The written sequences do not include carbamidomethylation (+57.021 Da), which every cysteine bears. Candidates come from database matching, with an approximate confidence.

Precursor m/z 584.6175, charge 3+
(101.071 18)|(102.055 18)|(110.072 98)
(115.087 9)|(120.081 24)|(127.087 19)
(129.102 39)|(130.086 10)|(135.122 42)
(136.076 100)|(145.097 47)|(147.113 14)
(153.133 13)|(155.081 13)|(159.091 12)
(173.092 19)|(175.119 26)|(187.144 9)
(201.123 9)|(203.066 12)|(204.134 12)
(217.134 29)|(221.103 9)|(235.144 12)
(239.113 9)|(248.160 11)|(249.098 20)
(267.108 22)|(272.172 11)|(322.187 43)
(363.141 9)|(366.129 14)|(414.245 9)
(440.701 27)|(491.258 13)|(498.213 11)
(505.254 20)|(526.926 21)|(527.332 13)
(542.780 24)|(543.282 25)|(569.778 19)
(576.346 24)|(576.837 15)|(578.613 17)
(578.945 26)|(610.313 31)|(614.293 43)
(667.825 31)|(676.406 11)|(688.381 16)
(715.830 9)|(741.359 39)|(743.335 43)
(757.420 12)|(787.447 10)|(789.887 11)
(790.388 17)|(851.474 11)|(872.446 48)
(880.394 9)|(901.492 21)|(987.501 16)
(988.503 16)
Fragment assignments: 175.12 y1 +R | 322.19 y2 +F | 614.29 y4 +YE | 743.34 y5 +E | 880.39 y6 +H | 440.70 y6 2+ | 498.21 y7 2+ +D | 414.25 b4 | 527.33 b5 +L | 757.42 b7 +TE | 872.45 b8 +D | 505.25 b9 2+ +H | 569.78 b10 2+ +E | 715.83 b12 2+ +YE | 120.08 b2-NH3 2+ | 578.61 prec-H2O 3+ | 578.95 prec-NH3 3+ | 201.12 int VT | 239.11 int HE-CO | 249.10 int HE-H2O | 267.11 int HE | 102.06 imm. E | 110.07 imm. H | 136.08 imm. Y
ID: RVTGLTEDHEYEFR, probability 99%
PTMs: none
Elemental formula: C76H114N22O26
Calculated mass: 1750.8275 Da
Mass error: +1.8 ppm
Backbone bonds with an ion: 8 of 13
Source protein: Titin (Ttn, A2ASS6)
Location: 25668-25681
Observed mass: 1750.831 Da
Peptide ends: one end was not made by the enzyme

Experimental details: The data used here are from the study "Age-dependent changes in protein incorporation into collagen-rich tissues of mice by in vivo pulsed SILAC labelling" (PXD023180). The sample was obtained from Mus musculus. Recorded for this sample: treatment: pulsed SILAC heavy lysine diet. The digesting enzyme was trypsin. The spectra were recorded with HCD fragmentation.